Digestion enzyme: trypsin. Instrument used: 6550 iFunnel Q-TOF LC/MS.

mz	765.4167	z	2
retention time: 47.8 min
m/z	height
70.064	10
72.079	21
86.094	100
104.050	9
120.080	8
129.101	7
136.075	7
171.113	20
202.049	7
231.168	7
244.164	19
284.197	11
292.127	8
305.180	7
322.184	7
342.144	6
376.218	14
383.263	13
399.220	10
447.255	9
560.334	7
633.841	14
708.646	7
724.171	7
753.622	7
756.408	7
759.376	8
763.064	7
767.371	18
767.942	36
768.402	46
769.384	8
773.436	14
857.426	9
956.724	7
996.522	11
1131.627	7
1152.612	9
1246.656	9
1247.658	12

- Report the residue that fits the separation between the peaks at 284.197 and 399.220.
  That is a gap of 115.023, so it matches aspartate (D) (residue mass 115.027).

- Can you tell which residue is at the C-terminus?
  That is lysine (K).

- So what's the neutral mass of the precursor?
  By the relation M = (m/z − 1.00728) × 2, M is 1528.819 Da.

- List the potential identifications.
  1. LGIDTEEVLLAAGTK | strong, 90%

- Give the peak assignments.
  y3 305.180
y4 376.218
y5 447.255
y6 560.334
y11 1131.627
y12 1246.656
b2 171.113
b3 284.197
b4 399.220
b8 857.426
y1-H2O 129.101
p-H2O++ 756.408
V immonium 72.079
L/I immonium 86.094
y12 isotope 1247.658